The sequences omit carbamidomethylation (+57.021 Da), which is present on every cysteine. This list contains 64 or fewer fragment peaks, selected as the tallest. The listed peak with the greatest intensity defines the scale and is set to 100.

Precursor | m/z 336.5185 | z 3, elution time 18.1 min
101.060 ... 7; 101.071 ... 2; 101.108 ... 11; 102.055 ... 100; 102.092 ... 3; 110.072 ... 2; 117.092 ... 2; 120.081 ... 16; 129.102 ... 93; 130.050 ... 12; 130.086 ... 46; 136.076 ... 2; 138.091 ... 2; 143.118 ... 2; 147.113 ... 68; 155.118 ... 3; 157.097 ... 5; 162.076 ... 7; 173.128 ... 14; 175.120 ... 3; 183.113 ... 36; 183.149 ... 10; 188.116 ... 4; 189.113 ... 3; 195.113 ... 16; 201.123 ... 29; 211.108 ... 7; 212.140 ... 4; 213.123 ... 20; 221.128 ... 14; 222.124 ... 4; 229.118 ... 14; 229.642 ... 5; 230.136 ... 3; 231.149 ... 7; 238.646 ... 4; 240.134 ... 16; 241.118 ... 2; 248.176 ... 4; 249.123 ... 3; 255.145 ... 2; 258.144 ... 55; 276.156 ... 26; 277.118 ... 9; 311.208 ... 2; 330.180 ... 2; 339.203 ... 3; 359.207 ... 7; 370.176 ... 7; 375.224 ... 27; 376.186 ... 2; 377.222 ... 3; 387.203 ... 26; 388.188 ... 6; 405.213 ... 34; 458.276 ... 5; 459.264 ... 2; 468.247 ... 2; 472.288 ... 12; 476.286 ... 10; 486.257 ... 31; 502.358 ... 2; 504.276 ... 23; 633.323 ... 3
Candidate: KFEVEVEK (95%)
Calculated monoisotopic mass: 1006.5335 Da | Precursor mass error: +0.2 ppm | Intensity explained: 71% | Bonds covered: 4 of 7 | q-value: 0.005
Labelled peaks: 101.108 a1 | 102.055 immonium E | 120.081 immonium F | 129.102 y1-H2O | 130.086 y1-NH3 | 147.113 y1 | 188.116 y3^2+ | 201.123 internal-EV-CO | 211.108 internal-EV-H2O | 229.118 internal-EV | 248.176 a2 | 249.123 internal-FE-CO | 258.144 y2-H2O | 276.156 y2 | 277.118 internal-FE | 375.224 y3 | 376.186 internal-FEV | 377.222 a3 | 387.203 b3-H2O | 388.188 b3-NH3 | 405.213 b3 | 486.257 y4-H2O | 504.276 p^2+ | 633.323 b5

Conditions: The proteins were cleaved with trypsin. Tandem mass spectra were obtained on Q Exactive HF by means of HCD fragmentation.